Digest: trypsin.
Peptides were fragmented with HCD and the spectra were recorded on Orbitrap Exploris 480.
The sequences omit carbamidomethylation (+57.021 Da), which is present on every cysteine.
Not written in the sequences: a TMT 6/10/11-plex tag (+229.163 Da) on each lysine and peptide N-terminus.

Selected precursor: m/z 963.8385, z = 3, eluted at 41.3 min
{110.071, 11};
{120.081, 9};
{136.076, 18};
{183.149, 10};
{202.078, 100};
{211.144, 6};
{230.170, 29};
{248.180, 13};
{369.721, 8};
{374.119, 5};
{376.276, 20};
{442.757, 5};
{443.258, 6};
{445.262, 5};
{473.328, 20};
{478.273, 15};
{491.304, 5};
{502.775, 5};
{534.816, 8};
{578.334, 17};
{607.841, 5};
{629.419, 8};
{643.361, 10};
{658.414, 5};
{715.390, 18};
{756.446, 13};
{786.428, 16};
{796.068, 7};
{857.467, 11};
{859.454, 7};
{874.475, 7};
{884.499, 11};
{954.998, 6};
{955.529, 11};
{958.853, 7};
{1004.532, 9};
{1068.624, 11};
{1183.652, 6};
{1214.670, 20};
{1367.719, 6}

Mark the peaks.
110.071	immonium H
120.081	immonium F
136.076	immonium Y
183.149	int PI-CO
211.144	int PI
230.170	tag ion
374.119	int DEE
376.276	y1+
445.262	b2+
491.304	y2+
502.775	y7++
578.334	y3+
607.841	y9++
643.361	b4+
715.390	y4+
756.446	b5+
786.428	y5+
857.467	y6+
884.499	b6+
955.529	b7+
1004.532	y7+
1068.624	b8+
1183.652	b9+
1214.670	y9+

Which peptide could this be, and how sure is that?
TNPTLQALDEEYAPIFAAHSDK
Confidence: very high